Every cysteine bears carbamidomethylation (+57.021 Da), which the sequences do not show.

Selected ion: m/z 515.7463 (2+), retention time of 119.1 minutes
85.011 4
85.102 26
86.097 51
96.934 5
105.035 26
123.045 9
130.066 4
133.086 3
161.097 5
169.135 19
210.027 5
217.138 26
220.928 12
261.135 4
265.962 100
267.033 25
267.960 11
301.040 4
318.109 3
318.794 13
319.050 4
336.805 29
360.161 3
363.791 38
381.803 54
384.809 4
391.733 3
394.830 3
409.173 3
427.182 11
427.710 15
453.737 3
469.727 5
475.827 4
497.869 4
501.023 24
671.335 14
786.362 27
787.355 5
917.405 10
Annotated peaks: 671.335 y5, 786.362 y6 +D, 917.405 y7 +M, 360.161 b3 +IMD, 217.138 a2, 318.109 int(MDA), 86.097 L/I immonium
Leading candidate: IMDAMFFR
Match probability: 90%
Modified residues: none
Precursor error: +0.4 ppm
Explained intensity: 22%
Bond coverage: 3 of 7
Neutral mass: 1029.478 Da

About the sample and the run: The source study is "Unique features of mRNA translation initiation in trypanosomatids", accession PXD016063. Organisms in this study: Leishmania tarentolae and Trypanosoma cruzi strain CL Brener. The protein sample was treated with trypsin for digestion. The spectra were recorded on Q Exactive.